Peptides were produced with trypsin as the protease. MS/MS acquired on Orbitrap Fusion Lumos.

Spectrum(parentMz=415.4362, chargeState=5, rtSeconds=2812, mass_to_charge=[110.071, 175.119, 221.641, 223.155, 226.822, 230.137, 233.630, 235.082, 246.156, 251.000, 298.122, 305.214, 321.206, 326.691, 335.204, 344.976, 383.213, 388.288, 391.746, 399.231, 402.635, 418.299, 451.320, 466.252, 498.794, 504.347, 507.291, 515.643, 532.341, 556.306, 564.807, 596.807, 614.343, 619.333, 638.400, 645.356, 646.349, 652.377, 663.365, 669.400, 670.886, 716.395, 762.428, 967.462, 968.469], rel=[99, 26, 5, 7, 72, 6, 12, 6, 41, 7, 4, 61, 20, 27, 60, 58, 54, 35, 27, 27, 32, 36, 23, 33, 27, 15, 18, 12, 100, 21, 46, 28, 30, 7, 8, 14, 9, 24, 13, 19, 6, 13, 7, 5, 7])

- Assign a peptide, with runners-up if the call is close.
  (+304.21)-LNHLVDDK(+304.21)M(+15.99)HAR, almost certain

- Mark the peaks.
  532.341 [b2], 110.071 [immonium H], 305.214 [intact tag], 335.204 [b3(2+)], 383.213 [y3], 564.807 [y7-CH4SO(2+)], 246.156 [y2], 418.299 [b1], 466.252 [y4-CH4SO], 402.635 [p-CH4SO(5+)], 596.807 [y7(2+)], 498.794 [b6(2+)], 391.746 [b4(2+)], 326.691 [b3-NH3(2+)], 175.119 [y1], 652.377 [b3-NH3], 556.306 [b7(2+)], 669.400 [b3], 504.347 [a2], 663.365 [int DDK(+304.21)], 762.428 [int VDDK(+304.21)]

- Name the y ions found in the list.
  y1, y2, y3 and y7.

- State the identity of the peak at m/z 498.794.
  At m/z 498.794: b6(2+), corresponding to the first 6 residues (LNHLVD), charge 2+.

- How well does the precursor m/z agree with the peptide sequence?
  Calc. m/z 415.4362, error 0.0 ppm.

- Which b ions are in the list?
  b1, b2, b3, b4, b6 and b7.